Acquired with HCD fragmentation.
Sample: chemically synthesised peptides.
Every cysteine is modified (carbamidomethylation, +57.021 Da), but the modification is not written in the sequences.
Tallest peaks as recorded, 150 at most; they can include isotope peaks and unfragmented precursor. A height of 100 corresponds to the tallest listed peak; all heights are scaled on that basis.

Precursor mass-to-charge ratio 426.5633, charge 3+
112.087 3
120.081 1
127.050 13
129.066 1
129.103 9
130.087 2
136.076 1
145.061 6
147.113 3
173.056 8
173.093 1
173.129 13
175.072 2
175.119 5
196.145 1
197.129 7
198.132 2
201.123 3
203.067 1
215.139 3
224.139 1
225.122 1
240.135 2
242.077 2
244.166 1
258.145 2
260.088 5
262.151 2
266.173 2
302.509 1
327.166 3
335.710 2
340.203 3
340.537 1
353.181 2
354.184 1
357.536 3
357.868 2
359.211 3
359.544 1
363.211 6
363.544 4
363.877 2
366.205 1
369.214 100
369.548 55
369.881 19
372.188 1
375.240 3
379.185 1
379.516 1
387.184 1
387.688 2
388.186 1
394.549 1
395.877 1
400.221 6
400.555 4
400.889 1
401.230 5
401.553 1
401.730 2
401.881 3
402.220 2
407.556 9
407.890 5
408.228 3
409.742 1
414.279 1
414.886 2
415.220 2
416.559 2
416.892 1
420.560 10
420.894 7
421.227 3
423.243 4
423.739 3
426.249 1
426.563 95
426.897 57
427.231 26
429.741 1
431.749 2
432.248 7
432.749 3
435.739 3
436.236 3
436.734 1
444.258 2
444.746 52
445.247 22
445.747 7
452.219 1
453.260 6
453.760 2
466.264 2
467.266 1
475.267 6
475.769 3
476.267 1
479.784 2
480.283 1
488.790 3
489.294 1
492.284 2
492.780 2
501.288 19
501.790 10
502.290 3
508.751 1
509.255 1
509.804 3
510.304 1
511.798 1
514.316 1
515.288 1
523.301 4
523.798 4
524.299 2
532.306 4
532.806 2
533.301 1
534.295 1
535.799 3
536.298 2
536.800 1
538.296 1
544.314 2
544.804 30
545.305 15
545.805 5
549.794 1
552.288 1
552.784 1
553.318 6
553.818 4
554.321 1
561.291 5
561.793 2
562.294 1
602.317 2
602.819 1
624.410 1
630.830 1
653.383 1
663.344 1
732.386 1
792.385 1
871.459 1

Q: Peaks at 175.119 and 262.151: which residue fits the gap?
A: The two peaks differ by 87.032; this matches serine (S), residue mass 87.032.

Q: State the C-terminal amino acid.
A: It is arginine (R).

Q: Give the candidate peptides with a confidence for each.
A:
1. GDSLSMRRLSR (prob. 99%)

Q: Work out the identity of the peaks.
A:
mz,ion
112.09,immonium R-NH3
145.06,a(2)
173.06,b(2)
175.12,y(1)
242.08,b(3)-H2O
260.09,b(3)
262.15,y(2)
266.17,y(4)²⁺
335.71,y(5)-NH3²⁺
340.20,y(8)³⁺
340.54,y(8)³⁺ isotope
369.21,y(9)³⁺
369.55,y(9)³⁺ isotope
369.88,y(9)³⁺ 2nd isotope
375.24,y(3)
401.23,y(6)-NH3²⁺
401.73,y(6)-NH3²⁺ isotope
407.56,y(10)³⁺
407.89,y(10)³⁺ isotope
408.23,y(10)³⁺ 2nd isotope
409.74,y(6)²⁺
420.56,p-H2O³⁺
420.89,p-H2O³⁺ isotope
421.23,p-H2O³⁺ 2nd isotope
426.56,p³⁺
426.90,p³⁺ isotope
427.23,p³⁺ 2nd isotope
444.26,y(7)-H2O²⁺
444.75,y(7)-NH3²⁺
445.25,y(7)-NH3²⁺ isotope
445.75,y(7)-NH3²⁺ 2nd isotope
453.26,y(7)²⁺
453.76,y(7)²⁺ isotope
501.29,y(8)-NH3²⁺
501.79,y(8)-NH3²⁺ isotope
502.29,y(8)-NH3²⁺ 2nd isotope
509.80,y(8)²⁺
510.30,y(8)²⁺ isotope
514.32,y(4)-NH3
544.31,y(9)-H2O²⁺
544.80,y(9)-NH3²⁺
545.31,y(9)-NH3²⁺ isotope
545.81,y(9)-NH3²⁺ 2nd isotope
552.29,b(10)²⁺
553.32,y(9)²⁺
553.82,y(9)²⁺ isotope
554.32,y(9)²⁺ 2nd isotope
602.32,y(10)-NH3²⁺
602.82,y(10)-NH3²⁺ isotope